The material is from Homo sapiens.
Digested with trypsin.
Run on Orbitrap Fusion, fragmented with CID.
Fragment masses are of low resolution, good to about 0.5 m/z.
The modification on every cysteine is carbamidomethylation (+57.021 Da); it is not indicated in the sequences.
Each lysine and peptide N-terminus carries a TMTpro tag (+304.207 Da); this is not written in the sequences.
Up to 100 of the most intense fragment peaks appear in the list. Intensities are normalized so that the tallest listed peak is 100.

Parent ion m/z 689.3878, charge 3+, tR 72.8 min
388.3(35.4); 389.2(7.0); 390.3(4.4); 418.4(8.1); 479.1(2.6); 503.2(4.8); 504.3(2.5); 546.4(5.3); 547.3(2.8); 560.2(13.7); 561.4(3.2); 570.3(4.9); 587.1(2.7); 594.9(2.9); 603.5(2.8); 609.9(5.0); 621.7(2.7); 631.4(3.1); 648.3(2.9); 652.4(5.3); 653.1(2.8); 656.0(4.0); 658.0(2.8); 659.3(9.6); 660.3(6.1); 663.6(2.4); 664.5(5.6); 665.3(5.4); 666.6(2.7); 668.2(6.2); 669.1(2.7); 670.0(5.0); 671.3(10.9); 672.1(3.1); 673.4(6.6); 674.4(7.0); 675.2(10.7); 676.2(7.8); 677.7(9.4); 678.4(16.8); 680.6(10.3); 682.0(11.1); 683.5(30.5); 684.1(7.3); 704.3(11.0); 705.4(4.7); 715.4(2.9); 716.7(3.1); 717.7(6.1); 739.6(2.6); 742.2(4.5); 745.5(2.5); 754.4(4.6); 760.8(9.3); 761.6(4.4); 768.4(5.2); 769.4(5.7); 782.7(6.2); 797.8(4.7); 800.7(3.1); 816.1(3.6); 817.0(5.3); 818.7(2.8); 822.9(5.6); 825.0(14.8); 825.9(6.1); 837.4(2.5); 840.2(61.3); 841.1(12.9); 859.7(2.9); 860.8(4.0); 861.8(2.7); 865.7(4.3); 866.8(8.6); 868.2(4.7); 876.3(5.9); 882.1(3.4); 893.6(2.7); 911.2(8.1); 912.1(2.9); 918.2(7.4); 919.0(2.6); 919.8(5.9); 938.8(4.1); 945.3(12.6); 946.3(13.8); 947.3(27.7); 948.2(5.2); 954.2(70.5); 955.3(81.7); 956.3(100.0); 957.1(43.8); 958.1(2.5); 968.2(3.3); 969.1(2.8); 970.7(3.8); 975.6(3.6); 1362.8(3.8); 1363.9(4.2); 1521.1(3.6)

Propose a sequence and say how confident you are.
LQGTPSNKEDAAAR
Confidence: 0.99

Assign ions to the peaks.
388.3 = y(4), 503.2 = y(5), 1362.8 = y(10), 682.0 = y(10)^2, 760.8 = y(12)^2, 825.0 = y(13)^2, 418.4 = b(1), 546.4 = b(2), 603.5 = b(3), 704.3 = b(4), 840.2 = b(10)^2, 911.2 = b(12)^2, 946.3 = b(13)^2, 866.8 = b(11)-H2O^2, 683.5 = p-H2O^3, 389.2 = y(4) 13C, 705.4 = b(4) 13C

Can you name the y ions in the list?
y4, y5, y10, y12 and y13.

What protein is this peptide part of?
Histone-lysine N-methyltransferase 2D (KMT2D, O14686), residues 4502 to 4515.

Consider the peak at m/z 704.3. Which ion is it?
At m/z 704.3: b(4), corresponding to the first 4 residues (LQGT), charge 1+.